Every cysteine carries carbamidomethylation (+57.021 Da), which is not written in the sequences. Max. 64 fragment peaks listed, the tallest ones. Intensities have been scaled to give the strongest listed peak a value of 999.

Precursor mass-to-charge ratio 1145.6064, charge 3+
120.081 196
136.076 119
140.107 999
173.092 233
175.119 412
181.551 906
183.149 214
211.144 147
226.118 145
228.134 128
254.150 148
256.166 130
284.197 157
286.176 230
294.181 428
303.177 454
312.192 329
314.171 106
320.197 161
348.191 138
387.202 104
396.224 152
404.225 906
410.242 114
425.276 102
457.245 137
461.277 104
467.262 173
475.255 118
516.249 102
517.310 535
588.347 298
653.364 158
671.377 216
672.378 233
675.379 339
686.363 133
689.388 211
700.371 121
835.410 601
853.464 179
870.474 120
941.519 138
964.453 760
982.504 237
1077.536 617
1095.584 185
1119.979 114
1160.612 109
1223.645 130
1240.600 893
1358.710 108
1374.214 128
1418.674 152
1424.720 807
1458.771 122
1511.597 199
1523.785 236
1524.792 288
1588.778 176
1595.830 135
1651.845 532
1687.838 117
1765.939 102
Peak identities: 175.119 = y1 +R, 303.177 = y2 +Q, 404.225 = y3 +T, 517.310 = y4 +L, 588.347 = y5 +A, 675.379 = y6 +S, 835.410 = y7 +C, 964.453 = y8 +E, 1077.536 = y9 +L, 1240.600 = y10 +Y, 1424.720 = y11 +K[Propionyl], 1523.785 = y12 +V, 1651.845 = y14 +GA, 312.192 = b3 +LTP, 425.276 = b4 +I, 689.388 = b6 +TY, 387.202 = y3-NH3, 1223.645 = y21-H2O++, 294.181 = b3-H2O, 671.377 = b6-H2O, 284.197 = a3, 183.149 = internal PI-CO, 211.144 = internal PI, 226.118 = internal PQ, 228.134 = internal GAV, 256.166 = internal AK[Propionyl], 286.176 = internal ALT, 314.171 = internal K[Propionyl]E, 320.197 = internal K[Propionyl]Y-CO, 348.191 = internal K[Propionyl]Y, 396.224 = internal PQGL, 461.277 = internal K[Propionyl]YL, 467.262 = internal PQGLA, 475.255 = internal PITY, 516.249 = internal MAK[Propionyl]E, 700.371 = internal PITYPQ, 136.076 = Y immonium, 1524.792 = y12 isotope
Proposed peptide: LTPITYPQGLAMAK[Propionyl]EIGAVK[Propionyl]YLECSALTQR
P(correct): 85%
Alternative assignments: another sequence or form (confidence 15%)
Mods: propionylation on K14 and propionylation on K20
Error: -0.5 ppm
Intensity explained: 68%
Bond coverage: 16 of 29
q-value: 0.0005
Species: Homo sapiens
Neutral mass: 3433.797 Da
Order taken from the database: L1-P3, T5-Y6, P7-I16, G17-A18

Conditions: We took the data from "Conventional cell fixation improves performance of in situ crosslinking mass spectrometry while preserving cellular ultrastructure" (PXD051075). The study's record names Escherichia coli and Homo sapiens. Sample conditions: strain: A549; material: cells; treatment: 4% formaldehyde fixation; dose: 1 mM labeling reagent; time: 30 min labeling; medium: Ham's F-12K with 10% FBS. Proteolytic enzyme: trypsin. The peptide ions were fragmented by HCD; the mass spectrometer was Orbitrap Eclipse.